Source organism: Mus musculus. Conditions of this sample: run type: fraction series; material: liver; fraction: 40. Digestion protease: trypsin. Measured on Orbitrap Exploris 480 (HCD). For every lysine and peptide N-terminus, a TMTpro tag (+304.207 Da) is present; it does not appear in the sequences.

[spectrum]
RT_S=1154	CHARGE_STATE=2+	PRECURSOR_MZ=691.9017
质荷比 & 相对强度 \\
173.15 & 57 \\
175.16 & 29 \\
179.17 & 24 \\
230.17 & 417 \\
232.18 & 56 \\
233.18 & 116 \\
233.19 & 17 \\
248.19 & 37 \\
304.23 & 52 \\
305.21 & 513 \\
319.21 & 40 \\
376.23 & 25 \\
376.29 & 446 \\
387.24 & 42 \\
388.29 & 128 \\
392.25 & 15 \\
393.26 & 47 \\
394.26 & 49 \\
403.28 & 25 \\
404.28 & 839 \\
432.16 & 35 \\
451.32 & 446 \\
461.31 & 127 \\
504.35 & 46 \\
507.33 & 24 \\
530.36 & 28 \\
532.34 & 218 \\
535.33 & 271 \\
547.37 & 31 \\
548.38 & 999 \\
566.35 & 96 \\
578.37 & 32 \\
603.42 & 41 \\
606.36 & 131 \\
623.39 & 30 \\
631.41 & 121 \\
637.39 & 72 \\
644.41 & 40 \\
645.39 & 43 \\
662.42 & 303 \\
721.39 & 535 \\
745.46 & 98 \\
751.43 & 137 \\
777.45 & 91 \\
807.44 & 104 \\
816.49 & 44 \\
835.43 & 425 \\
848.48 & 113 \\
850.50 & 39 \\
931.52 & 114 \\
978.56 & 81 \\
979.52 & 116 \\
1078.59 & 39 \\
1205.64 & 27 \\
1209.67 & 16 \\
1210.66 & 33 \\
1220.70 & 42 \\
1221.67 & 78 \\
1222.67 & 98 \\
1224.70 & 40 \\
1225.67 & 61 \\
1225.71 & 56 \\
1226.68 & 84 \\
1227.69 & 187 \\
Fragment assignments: y(2) 548.38, b(1) 404.28, b(4) 721.39, cleaved tag 305.21, a(1) 376.29, y(1) 451.32, b(5) 835.43, y(3) 662.42, b(2) 535.33, b(3) 606.36, y(6) 979.52, y(5) 848.48, a(5) 807.44, y(4) 777.45, y(3)-NH3 645.39, y(3)-H2O 644.41, int. MADN 432.16, a(3) 578.37, y(2)-H2O 530.36, a(2) 507.33
Proposed sequence: VMADNPK (90%)
PTMs: only the fixed ones; Formula: C48[13C]14H105N11[15N]4O17S; Monoisotopic mass: 1381.7885 Da; Mass error: +0.3 ppm; Explained intensity: 63%; Bond coverage: 6 of 6; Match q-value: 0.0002; Taxon: Mus musculus; Observed mass: 1381.789 Da; Stretches of unproven order: none
Another precursor seems to contribute: VGAVNADK (2+), giving b(2) 461.31, b(3) 532.34, y(2) 566.35, b(4) 631.41, y(3) 637.39, b(5) 745.46, y(4) 751.43, b(6) 816.49, y(5) 850.50, b(7) 931.52, y(7) 978.56